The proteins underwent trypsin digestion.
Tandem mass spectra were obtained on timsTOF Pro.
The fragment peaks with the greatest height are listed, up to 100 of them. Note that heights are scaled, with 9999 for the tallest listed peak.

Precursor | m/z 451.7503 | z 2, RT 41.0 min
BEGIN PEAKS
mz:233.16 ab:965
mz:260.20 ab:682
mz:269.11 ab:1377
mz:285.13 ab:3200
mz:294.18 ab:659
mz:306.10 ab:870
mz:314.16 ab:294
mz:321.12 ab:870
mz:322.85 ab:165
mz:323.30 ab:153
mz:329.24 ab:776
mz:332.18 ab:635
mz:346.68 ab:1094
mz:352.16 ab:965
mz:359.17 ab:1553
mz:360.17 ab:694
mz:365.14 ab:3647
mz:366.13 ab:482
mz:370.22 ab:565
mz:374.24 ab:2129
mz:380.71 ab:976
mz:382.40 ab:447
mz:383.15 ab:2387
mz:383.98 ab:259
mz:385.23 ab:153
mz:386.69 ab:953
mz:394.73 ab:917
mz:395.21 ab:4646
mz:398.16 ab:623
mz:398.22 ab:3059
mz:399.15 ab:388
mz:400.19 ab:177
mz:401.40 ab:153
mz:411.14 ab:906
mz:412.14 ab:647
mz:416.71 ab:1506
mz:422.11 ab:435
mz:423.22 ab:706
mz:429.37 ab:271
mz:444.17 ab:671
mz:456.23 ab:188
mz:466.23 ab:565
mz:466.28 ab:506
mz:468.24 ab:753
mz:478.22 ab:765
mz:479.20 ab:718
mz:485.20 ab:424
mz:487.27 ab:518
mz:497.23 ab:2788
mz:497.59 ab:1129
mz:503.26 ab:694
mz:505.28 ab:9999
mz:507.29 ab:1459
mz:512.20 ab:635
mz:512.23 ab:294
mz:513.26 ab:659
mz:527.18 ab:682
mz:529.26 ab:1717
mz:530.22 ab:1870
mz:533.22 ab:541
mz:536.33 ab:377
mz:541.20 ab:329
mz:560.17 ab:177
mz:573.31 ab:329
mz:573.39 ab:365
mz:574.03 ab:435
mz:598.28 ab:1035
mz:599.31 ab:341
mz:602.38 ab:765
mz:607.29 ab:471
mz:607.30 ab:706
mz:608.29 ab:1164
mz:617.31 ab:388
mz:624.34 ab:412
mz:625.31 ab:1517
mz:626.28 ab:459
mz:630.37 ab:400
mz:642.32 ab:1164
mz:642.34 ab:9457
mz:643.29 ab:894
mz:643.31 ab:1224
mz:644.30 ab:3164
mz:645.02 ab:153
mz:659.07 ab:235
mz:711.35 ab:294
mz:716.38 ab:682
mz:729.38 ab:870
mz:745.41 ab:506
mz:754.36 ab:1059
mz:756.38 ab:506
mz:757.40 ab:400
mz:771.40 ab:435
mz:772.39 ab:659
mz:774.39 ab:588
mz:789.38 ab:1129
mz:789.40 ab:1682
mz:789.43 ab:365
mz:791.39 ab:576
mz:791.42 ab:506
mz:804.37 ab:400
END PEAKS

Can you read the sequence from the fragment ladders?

At charge 2+, a precursor m/z of 451.7503 gives a neutral mass of 901.486 Da.

Here is the y series, read from the C-terminus and starting from water plus a proton (19.018):
y2 260.20: +241.18 = a gap that may be K + L/I (this step gives no order)
y3 374.24: +114.04 = N
y4 505.28: +131.04 = M
y5 642.34: +137.06 = H
y6 789.40: +147.06 = F
MH+ - last y ion: 113.09 = L/I

b series, reading in from the N-terminus, initial value a proton (1.007):
b 398.22: +397.21 = a gap, not read here
b 529.26: +131.04 = M
b 643.31: +114.05 = N
b 756.38: +113.07 = L/I
Step from the last b ion to MH+ less water: 128.10 = K

The match is the peptide LFHMNLK. Its calculated mass is 901.484 Da. Note that the steps do not separate L from I.

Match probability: 99%
Fragment matches: 505.28: y4, 642.34: y5, 395.21: y6++, 398.22: b3, 383.15: int(HMN), 374.24: y3, 530.22: int(FHMN), 529.26: b4, 789.40: y6, 359.17: int(MNL), 625.31: y5-NH3, 643.31: b5, 233.16: a2, 386.69: y6-NH3++, 260.20: y2, 370.22: a3, 756.38: b6, 626.28: b5-NH3